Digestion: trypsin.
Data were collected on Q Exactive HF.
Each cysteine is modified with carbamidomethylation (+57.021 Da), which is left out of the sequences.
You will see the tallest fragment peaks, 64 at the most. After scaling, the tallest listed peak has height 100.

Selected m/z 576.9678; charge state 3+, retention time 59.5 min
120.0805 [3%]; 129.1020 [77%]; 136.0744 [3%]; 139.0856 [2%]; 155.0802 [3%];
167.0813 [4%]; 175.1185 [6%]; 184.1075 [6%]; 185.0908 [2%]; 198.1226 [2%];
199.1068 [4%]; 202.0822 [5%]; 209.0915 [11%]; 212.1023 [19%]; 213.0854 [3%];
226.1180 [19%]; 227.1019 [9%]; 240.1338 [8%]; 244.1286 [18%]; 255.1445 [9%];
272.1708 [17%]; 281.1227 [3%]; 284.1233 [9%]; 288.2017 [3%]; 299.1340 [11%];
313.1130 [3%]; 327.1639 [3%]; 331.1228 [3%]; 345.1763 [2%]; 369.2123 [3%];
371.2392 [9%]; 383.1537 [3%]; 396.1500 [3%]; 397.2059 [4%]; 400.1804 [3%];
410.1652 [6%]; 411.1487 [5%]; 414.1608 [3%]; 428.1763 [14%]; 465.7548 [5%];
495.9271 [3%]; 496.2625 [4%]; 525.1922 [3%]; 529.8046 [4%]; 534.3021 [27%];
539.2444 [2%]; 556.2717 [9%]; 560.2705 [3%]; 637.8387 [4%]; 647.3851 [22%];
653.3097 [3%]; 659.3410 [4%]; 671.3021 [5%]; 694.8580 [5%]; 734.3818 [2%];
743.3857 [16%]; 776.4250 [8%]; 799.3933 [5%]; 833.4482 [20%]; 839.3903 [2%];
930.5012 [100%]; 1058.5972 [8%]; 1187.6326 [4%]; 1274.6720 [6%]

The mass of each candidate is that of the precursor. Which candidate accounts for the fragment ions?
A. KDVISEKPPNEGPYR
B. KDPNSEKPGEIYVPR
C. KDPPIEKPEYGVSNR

Choice B, KDPNSEKPGEIYVPR.

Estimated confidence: firm, 99%
Assignments: 136.07 -> Y immonium, 155.08 -> int. PG, 175.12 -> y1, 184.11 -> int. PN-CO, 185.09 -> int. DP-CO, 202.08 -> int. NS, 212.10 -> int. PN, 213.09 -> int. DP, 226.12 -> b2-H2O, 227.10 -> b2-NH3, 244.13 -> b2, 255.14 -> y2-NH3, 272.17 -> y2, 281.12 -> int. PNS-H2O, 284.12 -> int. PGE, 299.13 -> int. PNS, 313.11 -> int. NSE-H2O, 327.16 -> int. SEK-H2O, 331.12 -> int. NSE, 345.18 -> int. SEK, 371.24 -> y3, 397.21 -> int. PGEI, 414.16 -> int. DPNS, 428.18 -> int. PNSE, 465.75 -> y8++, 495.93 -> y13+++, 496.26 -> y13+++ M+1, 529.80 -> y9++, 534.30 -> y4, 556.27 -> int. PNSEK, 560.27 -> int. PGEIY, 637.84 -> y11++, 647.39 -> y5, 659.34 -> int. PGEIYV, 671.30 -> b6, 694.86 -> y12++, 734.38 -> y13-H2O++, 743.39 -> y13++, 776.43 -> y6, 799.39 -> b7, 833.45 -> y7, 930.50 -> y8, 1058.60 -> y9, 1187.63 -> y10, 1274.67 -> y11